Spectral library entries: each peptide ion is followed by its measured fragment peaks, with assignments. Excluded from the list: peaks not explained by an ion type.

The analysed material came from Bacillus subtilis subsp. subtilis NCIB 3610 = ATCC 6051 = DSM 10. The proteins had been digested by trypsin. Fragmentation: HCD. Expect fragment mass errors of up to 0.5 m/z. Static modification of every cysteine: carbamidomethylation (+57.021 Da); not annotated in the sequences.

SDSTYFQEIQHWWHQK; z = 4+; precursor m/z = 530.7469
203.11 <444> (b(2));
257.15 <197> (y(2)-H2O);
272.11 <411> (b(3)-H2O);
275.15 <223> (y(2));
290.09 <181> (b(3));
412.23 <340> (y(3));
536.22 <275> (b(9)²⁺ or b(5)-H2O);
581.72 <170> (y(8)²⁺);
598.14 <227> (y(4));
646.33 <456> (y(9)²⁺);
710.33 <232> (y(10)²⁺);
784.30 <1000> (y(5));
865.58 <201> (y(12)²⁺);
921.49 <173> (y(6))
Chance of being right: 0.99

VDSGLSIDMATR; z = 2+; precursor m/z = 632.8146
215.13 <187> (b(2));
454.18 <95> (b(5)-H2O);
472.13 <165> (b(5));
478.16 <175> (y(4));
593.17 <176> (y(5));
623.98 <1000> (p-H2O²⁺);
706.25 <139> (y(6));
793.29 <489> (y(7));
794.28 <123> (y(7) M+1);
963.46 <84> (y(9));
1050.45 <139> (y(10));
1051.55 <87> (y(10) M+1);
1165.55 <89> (y(11))
Chance of being right: 0.99

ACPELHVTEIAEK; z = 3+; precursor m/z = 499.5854
204.15 <156> (a(2));
232.11 <264> (b(2));
258.16 <96> (y(2)-H2O);
276.17 <90> (y(2));
347.20 <115> (y(3));
422.74 <97> (y(11)³⁺);
460.45 <140> (y(4));
463.89 <182> (y(8)²⁺);
520.44 <195> (y(9)²⁺);
576.12 <135> (b(10)²⁺ or y(10)-H2O²⁺);
584.93 <73> (y(10)²⁺);
589.31 <50> (y(5));
633.52 <1000> (y(11)²⁺);
690.28 <198> (y(6));
691.31 <65> (y(6) M+1);
789.38 <211> (y(7));
790.50 <59> (y(7) M+1);
926.40 <167> (y(8));
927.42 <58> (y(8) M+1);
1039.47 <74> (y(9));
1040.52 <44> (y(9) M+1)
Chance of being right: 0.99

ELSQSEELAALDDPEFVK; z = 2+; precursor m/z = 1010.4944
215.13 <268> (a(2));
225.15 <94> (b(2)-H2O);
243.16 <202> (b(2));
246.16 <65> (y(2));
312.08 <173> (b(3)-H2O);
393.18 <157> (y(3));
440.03 <101> (b(4)-H2O);
441.08 <120> (b(4)-NH3);
527.13 <116> (b(5)-H2O);
619.22 <1000> (y(5));
620.26 <510> (y(5) M+1);
656.14 <63> (b(6)-H2O);
657.14 <95> (b(6)-NH3);
674.15 <68> (b(6));
734.18 <128> (y(6));
785.43 <131> (b(7)-H2O);
849.37 <118> (y(7));
898.30 <62> (b(8)-H2O);
962.28 <150> (y(8));
1033.47 <248> (y(9));
1104.47 <221> (y(10))
Chance of being right: 0.99

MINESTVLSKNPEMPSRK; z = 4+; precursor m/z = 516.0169
217.11 <1000> (a(2));
244.18 <484> (y(4)²⁺);
359.16 <333> (b(3));
374.17 <194> (y(6)²⁺);
390.24 <131> (y(3));
422.90 <220> (y(7)²⁺);
487.25 <825> (y(4));
587.74 <418> (y(10)²⁺);
618.29 <372> (y(5));
619.22 <168> (y(5) M+1);
644.16 <685> (y(11)²⁺ or y(17)³⁺);
649.27 <291> (b(12)-NH3²⁺ or b(12)-H2O²⁺);
693.74 <210> (y(12)²⁺);
788.05 <199> (b(14)²⁺);
844.35 <561> (y(7));
845.39 <290> (y(7) M+1);
958.47 <212> (y(8));
959.48 <118> (y(8) M+1)
Chance of being right: 0.99